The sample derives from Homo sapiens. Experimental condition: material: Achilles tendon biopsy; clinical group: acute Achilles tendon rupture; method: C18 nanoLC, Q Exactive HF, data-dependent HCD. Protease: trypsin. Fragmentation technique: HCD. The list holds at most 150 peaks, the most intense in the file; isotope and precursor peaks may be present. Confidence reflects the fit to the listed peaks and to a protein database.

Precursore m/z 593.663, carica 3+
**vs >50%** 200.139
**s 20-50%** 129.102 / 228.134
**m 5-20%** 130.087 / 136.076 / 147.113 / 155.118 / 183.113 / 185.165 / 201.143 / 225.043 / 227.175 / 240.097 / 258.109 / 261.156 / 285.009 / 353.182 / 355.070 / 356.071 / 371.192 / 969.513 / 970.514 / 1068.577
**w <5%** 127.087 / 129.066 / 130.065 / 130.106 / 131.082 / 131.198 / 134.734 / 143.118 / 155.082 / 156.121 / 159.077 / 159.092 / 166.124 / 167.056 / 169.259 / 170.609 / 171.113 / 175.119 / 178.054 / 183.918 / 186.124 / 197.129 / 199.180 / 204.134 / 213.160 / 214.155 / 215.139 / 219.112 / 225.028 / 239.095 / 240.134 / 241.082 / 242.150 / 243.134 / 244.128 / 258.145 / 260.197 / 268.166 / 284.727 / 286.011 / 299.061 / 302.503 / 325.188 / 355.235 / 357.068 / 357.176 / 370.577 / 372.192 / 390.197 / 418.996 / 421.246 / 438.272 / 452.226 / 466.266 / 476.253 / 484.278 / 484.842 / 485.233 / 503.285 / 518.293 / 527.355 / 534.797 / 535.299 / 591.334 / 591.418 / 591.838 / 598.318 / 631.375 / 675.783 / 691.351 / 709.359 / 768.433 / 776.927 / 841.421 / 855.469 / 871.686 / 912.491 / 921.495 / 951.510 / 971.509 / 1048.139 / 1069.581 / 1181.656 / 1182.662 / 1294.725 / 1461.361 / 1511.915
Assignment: [Carbamidomethyl]-GLEQLLVGGSHLKENK
Chance of being right: 75%
Also possible: none in contention
Precursor neutral mass: 1777.967 Da
Annotation:
129.102: y1-H2O+
130.087: y1-NH3+
130.106: y1-H2O+ 13C
131.082: y2++
147.113: y1+
185.165: internal LV-CO
199.180: internal LL-CO
200.139: a2+
201.143: a2+ 13C
213.160: internal LV
214.155: internal QL-CO
215.139: internal LE-CO
227.175: internal LL
228.134: b2+
240.097: internal EQ-H2O
240.134: internal KE-H2O
242.150: internal QL
243.134: internal LE
244.128: y2-NH3+
258.109: internal EQ
258.145: internal KE
261.156: y2+
353.182: internal LEQ-H2O
355.235: internal QLL
357.176: b3+
371.192: internal LEQ
372.192: internal LEQ 13C
390.197: y3+
476.253: y9-H2O++
484.278: internal LEQL
485.233: b4+
518.293: y4+
534.797: y10++
535.299: y10++ 13C
591.334: y11++
591.838: y11++ 13C
598.318: b5+
631.375: y5+
768.433: y6+
855.469: y7+
912.491: y8+
951.510: y9-H2O+
969.513: y9+
970.514: y9+ 13C
971.509: y9+ 13C2
1068.577: y10+
1069.581: y10+ 13C
1181.656: y11+
1182.662: y11+ 13C